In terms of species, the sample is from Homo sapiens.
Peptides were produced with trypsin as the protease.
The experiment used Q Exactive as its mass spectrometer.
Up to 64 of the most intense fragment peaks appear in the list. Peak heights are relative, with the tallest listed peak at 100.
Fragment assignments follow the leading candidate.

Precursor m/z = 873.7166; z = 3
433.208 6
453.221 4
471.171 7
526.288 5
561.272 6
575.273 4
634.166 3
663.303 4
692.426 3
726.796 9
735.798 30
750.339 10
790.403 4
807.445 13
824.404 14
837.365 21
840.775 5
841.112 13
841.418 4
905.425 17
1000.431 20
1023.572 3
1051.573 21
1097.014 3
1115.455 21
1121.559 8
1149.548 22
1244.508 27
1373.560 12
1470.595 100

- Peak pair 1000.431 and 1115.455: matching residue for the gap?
  Between the peaks lies a gap of 115.024, matching aspartate (D), for which the residue mass is 115.027.

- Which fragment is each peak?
  433.208 [y5]; 663.303 [y7 +TE]; 750.339 [y8 +S]; 837.365 [y9 +S]; 1000.431 [y10 +Y]; 1115.455 [y11 +D]; 1244.508 [y12 +E]; 1373.560 [y13 +E]; 1470.595 [y14 +P]; 735.798 [y14^2]; 790.403 [b6]; 905.425 [b7 +D]; 453.221 [b7^2]; 1149.548 [b9 +PF]; 575.273 [b9^2]; 726.796 [y14-H2O^2]; 692.426 [b6-H3PO4]; 807.445 [b7-H3PO4]; 1051.573 [b9-H3PO4]; 526.288 [b9-H3PO4^2]; 471.171 [internal-PEED]

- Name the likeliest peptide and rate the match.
  RKS[+79.9663]PLQDPFPEEDYSSTEGSGGR (99%)

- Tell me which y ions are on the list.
  y5, y7, y8, y9, y10, y11, y12, y13 and y14.

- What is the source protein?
  Interferon alpha/beta receptor 2 (IFNAR2, P48551), residues 398 to 420.

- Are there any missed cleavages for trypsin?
  Yes: after R1 and K2 (2 in all).